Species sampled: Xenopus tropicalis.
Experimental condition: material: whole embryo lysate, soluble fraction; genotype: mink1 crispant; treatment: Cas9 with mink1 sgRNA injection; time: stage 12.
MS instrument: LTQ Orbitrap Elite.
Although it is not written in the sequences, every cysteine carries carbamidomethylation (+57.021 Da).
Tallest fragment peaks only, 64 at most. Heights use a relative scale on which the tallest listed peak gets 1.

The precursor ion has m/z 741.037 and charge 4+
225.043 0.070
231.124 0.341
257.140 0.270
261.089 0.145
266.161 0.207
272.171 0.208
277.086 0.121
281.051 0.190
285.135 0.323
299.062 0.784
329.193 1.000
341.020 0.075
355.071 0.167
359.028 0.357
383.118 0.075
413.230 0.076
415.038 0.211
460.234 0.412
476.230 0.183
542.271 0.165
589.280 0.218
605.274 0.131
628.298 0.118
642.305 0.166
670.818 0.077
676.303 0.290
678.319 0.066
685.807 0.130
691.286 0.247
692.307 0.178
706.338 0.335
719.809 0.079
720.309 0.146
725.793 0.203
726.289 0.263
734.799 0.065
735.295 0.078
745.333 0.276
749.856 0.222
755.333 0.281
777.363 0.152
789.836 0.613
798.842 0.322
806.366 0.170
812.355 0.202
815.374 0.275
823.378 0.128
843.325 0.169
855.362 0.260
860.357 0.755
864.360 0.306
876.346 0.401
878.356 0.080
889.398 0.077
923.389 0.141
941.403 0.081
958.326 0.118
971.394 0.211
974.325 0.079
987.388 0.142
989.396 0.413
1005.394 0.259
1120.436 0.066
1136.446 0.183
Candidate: KHFESTGRAS(+79.97)AEGASMM(+15.99)EDS(+79.97)SEMGPR
Chance of being right: 50%
Other possibilities: KHFES(+79.97)TGRASAEGASMM(+15.99)EDS(+79.97)SEMGPR, probability 25%; KHFESTGRAS(+79.97)AEGASM(+15.99)MEDS(+79.97)SEMGPR, probability 10%; KHFEST(+79.97)GRASAEGASMM(+15.99)EDS(+79.97)SEMGPR, probability 10%
The doubt is over which residue is modified.
Observed mass: 2960.119 Da
Marked peaks under the best match:
225.043 0.070 [?]
231.124 0.341 [?]
257.140 0.270 [internal HF-28]
261.089 0.145 [internal EM]
266.161 0.207 [b2]
272.171 0.208 [y2]
277.086 0.121 [internal M(+15.99)E]
281.051 0.190 [?]
285.135 0.323 [internal HF]
299.062 0.784 [?]
329.193 1.000 [y3]
341.020 0.075 [?]
355.071 0.167 [?]
359.028 0.357 [?]
383.118 0.075 [?]
413.230 0.076 [b3]
415.038 0.211 [?]
460.234 0.412 [y4]
476.230 0.183 [?]
542.271 0.165 [b4]
589.280 0.218 [y5]
605.274 0.131 [?]
628.298 0.118 [?]
642.305 0.166 [b12-98^2+]
670.818 0.077 [b13-98^2+]
676.303 0.290 [y6]
678.319 0.066 [?]
685.807 0.130 [?]
691.286 0.247 [b12^2+]
692.307 0.178 [?]
706.338 0.335 [b14-98^2+]
719.809 0.079 [b13^2+]
720.309 0.146 [?]
725.793 0.203 [?]
726.289 0.263 [?]
734.799 0.065 [?]
735.295 0.078 [?]
745.333 0.276 [y7-98]
749.856 0.222 [b15-98^2+]
755.333 0.281 [b14^2+]
777.363 0.152 [?]
789.836 0.613 [b15-18^2+]
798.842 0.322 [b15^2+]
806.366 0.170 [?]
812.355 0.202 [?]
815.374 0.275 [b16-98^2+]
823.378 0.128 [?]
843.325 0.169 [?]
855.362 0.260 [b16-18^2+]
860.357 0.755 [y8-98]
864.360 0.306 [b16^2+]
876.346 0.401 [?]
878.356 0.080 [?]
889.398 0.077 [?]
923.389 0.141 [?]
941.403 0.081 [?]
958.326 0.118 [y8]
971.394 0.211 [?]
974.325 0.079 [y17^2+]
987.388 0.142 [?]
989.396 0.413 [y9-98]
1005.394 0.259 [?]
1120.436 0.066 [?]
1136.446 0.183 [y10-98]